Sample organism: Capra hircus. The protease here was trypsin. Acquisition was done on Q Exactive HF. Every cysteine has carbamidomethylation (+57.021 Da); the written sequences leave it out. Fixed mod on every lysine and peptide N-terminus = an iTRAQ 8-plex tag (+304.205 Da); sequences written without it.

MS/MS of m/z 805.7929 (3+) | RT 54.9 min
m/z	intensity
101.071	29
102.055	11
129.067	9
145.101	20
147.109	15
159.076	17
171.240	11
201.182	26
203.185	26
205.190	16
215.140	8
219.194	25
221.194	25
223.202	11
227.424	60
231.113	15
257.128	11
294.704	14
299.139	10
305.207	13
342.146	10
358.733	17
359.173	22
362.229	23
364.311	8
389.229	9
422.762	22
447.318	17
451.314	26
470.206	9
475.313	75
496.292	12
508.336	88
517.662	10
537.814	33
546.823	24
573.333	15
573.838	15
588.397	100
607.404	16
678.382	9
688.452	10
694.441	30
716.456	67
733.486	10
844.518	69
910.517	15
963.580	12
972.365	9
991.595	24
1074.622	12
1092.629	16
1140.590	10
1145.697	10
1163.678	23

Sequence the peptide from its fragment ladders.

The uncharged mass of the precursor at m/z 805.7929 (3+) is 2414.357 Da.

y ions in order from the C-terminus, measured from water plus a proton (19.018):
y1 451.314: +432.296 = K(+304.21)
y2 508.336: +57.022 = G
y3 607.404: +99.068 = V
y4 694.441: +87.037 = S
y6 910.517: +216.076 = a gap that could be D + T, or E + S
Spacing between the final y ion and MH+: 1504.85 = a gap (residues unknown)

b series, N-terminal residue first, counted from a proton (1.007):
b1 362.229: +361.222 = G with the terminal +304.21
b2 475.313: +113.084 = L/I
b3 588.397: +113.084 = L/I
b4 716.456: +128.059 = Q
b5 844.518: +128.062 = Q
b6 991.595: +147.077 = F
b7 1092.629: +101.034 = T
b8 1163.678: +71.049 = A

Across the two ladders, b 1163.678 to the complement of y 910.517: 342.18 = a gap that could be R + W

Sequence with mass gaps: GLLQQFTA<342.18><216.076>SVGK. L is written for L/I.

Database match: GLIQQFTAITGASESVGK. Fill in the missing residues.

342.18: ITGA, 342.190 by calculation
216.076: SE, 216.075 by calculation
Peptide mass: 2414.363 Da (calculated).

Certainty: near certain, 99%
Assigned peaks: y(1) (451.31), y(2) (508.34), y(3) (607.40), y(4) (694.44), y(6) (910.52), b(1) (362.23), b(2) (475.31), b(3) (588.40), b(4) (716.46), b(5) (844.52), b(6) (991.60), b(7) (1092.63), b(8) (1163.68), b(7)-H2O (1074.62), a(2) (447.32), a(6) (963.58), TG internal (159.08), Imm-Q (101.07), Imm-E (102.06)